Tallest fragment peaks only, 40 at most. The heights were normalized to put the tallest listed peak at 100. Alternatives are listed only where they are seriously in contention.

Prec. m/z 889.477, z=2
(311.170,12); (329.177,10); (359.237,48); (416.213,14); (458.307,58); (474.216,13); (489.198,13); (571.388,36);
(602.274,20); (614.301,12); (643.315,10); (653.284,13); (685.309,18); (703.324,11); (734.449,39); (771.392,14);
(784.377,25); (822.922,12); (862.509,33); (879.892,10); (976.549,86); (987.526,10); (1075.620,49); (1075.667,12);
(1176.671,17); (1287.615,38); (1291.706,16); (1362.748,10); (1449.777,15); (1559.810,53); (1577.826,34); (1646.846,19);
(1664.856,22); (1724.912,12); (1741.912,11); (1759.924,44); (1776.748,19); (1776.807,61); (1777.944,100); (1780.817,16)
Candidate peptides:
#1 ISQSADTVNQYIVALR [0.99]
PTMs: none | Monoisotopic mass: 1776.9370 Da | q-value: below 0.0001 | Source protein: Apolipoprotein A-IV (LOC116047179, A0A8C9X325) | Residues: 64-79 | Precursor neutral mass: 1776.939 Da | Residues the ladder does not order: A14-R16
Annotated peaks:
311.170: b3-H2O
329.177: b3
359.237: y3
416.213: b4
458.307: y4
571.388: y5
602.274: b6
685.309: b7-H2O
703.324: b7
734.449: y6
784.377: b8-H2O
862.509: y7
976.549: y8
1075.620: y9
1176.671: y10
1291.706: y11
1362.748: y12
1449.777: y13
1559.810: y14-H2O
1577.826: y14
1646.846: y15-H2O
1664.856: y15
1777.944: precursor

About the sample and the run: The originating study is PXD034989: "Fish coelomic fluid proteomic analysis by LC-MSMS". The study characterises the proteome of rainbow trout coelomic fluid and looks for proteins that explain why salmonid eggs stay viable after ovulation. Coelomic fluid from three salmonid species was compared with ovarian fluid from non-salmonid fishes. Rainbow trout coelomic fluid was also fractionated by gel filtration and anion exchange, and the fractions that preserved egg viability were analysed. Enzyme: trypsin. Mass spectrometer: timsTOF Pro.